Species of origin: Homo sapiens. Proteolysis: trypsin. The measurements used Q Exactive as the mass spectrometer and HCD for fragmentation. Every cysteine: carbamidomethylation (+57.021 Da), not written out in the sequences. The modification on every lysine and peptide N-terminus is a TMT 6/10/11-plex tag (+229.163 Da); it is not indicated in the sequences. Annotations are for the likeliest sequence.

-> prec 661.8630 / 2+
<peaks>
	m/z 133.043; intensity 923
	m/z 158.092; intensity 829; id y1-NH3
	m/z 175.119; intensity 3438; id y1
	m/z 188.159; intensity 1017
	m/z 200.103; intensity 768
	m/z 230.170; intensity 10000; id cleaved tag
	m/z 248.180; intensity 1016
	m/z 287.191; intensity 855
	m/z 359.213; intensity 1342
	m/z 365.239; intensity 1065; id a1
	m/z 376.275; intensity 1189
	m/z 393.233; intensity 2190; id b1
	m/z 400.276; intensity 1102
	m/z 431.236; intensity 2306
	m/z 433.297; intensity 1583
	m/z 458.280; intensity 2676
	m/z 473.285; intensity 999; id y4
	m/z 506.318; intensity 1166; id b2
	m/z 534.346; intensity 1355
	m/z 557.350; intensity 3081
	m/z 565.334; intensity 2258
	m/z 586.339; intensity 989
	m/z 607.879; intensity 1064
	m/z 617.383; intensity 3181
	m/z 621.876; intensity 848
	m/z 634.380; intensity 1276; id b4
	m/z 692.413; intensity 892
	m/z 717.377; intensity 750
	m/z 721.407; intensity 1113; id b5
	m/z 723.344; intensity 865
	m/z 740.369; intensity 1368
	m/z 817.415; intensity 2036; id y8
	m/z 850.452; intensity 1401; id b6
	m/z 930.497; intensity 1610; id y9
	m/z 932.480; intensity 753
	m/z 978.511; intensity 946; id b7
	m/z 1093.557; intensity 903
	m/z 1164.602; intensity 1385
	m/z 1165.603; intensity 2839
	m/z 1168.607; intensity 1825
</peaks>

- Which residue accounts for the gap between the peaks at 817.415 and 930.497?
  With a residue mass of 113.084, leucine or isoleucine (L/I) matches the gap of 113.082.

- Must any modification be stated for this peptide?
  None.

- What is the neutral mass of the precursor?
  1321.711 Da, calculated as (m/z − 1.00728) × 2.

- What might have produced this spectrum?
    YIGASEQAVR (0.90)